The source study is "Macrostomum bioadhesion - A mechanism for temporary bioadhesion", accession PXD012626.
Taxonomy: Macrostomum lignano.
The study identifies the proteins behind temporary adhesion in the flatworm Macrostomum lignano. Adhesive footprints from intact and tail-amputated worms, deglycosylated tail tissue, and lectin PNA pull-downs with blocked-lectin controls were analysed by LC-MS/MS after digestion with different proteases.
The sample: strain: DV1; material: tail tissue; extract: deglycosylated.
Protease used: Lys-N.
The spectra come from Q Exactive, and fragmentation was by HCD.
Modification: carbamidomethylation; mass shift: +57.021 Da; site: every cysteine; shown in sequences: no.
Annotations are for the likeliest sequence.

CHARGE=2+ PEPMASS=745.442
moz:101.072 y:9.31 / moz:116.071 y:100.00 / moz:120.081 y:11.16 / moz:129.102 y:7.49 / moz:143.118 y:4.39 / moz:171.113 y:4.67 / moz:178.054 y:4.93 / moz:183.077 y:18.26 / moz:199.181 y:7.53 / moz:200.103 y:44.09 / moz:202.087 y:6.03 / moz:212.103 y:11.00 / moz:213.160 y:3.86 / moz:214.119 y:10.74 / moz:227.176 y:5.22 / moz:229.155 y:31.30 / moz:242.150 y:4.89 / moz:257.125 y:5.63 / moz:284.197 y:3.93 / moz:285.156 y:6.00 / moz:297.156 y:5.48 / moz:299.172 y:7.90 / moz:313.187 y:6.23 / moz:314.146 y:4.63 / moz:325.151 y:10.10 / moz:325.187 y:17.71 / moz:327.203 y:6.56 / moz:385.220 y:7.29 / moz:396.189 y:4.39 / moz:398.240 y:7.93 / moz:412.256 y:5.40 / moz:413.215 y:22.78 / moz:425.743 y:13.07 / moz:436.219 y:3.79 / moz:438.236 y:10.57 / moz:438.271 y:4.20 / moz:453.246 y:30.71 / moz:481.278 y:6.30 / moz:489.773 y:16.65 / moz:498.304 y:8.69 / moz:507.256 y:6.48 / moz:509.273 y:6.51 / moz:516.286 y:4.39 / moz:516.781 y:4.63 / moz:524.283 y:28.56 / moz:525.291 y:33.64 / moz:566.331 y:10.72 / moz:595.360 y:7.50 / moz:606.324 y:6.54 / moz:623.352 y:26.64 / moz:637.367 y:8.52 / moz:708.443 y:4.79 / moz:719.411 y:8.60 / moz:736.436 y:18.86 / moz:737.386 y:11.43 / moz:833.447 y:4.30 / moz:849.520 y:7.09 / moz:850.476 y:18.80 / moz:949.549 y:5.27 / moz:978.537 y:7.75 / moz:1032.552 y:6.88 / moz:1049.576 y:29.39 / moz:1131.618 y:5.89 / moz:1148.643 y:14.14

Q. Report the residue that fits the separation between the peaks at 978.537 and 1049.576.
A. The step is 71.039; alanine (A) has residue mass 71.037 and matches it.

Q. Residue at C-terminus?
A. P, that is, proline.

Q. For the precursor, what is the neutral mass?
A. A neutral mass of 1488.869 Da follows from (m/z − 1.00728) × 2.

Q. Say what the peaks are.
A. 116.071 -> y1 | 200.103 -> b2 | 229.155 -> y2 | 453.246 -> internal-PNIQ | 1049.576 -> b11 | 524.283 -> internal-PNIQA | 623.352 -> b7 | 413.215 -> b5 | 736.436 -> prec-H2O^2 | 850.476 -> b9 | 183.077 -> b2-NH3 | 325.187 -> internal-LPN | 1148.643 -> b12 | 212.103 -> internal-PN | 214.119 -> internal-GGV | 101.072 -> Q immonium | 299.172 -> internal-QAV | 978.537 -> b10 | 199.181 -> internal-LL-CO | 595.360 -> a7 | 385.220 -> a5 | 1032.552 -> b11-NH3 | 327.203 -> internal-GGVL | 606.324 -> b7-NH3 | 509.273 -> b6-NH3 | 313.187 -> internal-IQA | 1131.618 -> b12-NH3 | 257.125 -> b3 | 412.256 -> internal-IQAV | 227.176 -> internal-LL | 242.150 -> internal-IQ | 171.113 -> internal-AV | 314.146 -> b4 | 396.189 -> b5-NH3 | 143.118 -> internal-AV-CO | 833.447 -> b9-NH3 | 438.271 -> internal-LPNI | 284.197 -> internal-AVL | 213.160 -> internal-VL

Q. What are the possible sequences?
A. AQGGVLPNIQAVLLP
Match confidence: confident, 98%

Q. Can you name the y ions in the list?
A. y1 and y2.